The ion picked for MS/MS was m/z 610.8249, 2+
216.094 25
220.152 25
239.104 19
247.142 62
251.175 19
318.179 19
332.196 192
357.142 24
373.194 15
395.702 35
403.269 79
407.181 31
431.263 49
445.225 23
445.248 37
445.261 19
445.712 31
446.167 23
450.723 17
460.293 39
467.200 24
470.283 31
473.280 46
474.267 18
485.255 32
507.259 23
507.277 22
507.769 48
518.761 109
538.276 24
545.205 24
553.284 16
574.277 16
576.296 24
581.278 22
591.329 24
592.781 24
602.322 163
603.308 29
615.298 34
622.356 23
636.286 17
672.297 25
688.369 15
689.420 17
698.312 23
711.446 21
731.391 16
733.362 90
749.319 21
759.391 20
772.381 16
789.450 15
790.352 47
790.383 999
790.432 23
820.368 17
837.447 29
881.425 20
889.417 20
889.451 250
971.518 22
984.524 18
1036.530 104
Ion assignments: 790.383 -> y7 | 889.451 -> y8 | 332.196 -> b3 | 602.322 -> y5 | 518.761 -> y9++ | 1036.530 -> y9 | 733.362 -> y6 | 403.269 -> a4 | 247.142 -> int. FV | 431.263 -> b4 | 473.280 -> y4 | 445.225 -> y8++ | 446.167 -> int. GMEQ | 772.381 -> y7-H2O
Best candidate: ALFVGMEQAVR, probability 0.99
Modifications: none
Chemical formula: C54H89N15O15S
Theoretical neutral mass: 1219.6383 Da
Backbone bonds with an ion: 6 of 10
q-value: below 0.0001
Protein's organism: Akkermansia muciniphila
Measured neutral mass: 1219.635 Da

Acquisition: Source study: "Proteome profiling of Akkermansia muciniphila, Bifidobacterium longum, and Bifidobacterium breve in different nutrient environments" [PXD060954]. The specimen is from Akkermansia muciniphila ATCC BAA-835. Sample conditions: strain: ATCC BAA-835; treatment: monoculture; medium: BHI base medium; material: cell pellet; time: 24 h. The protein sample was treated with trypsin for digestion. For these measurements the instrument was timsTOF Pro.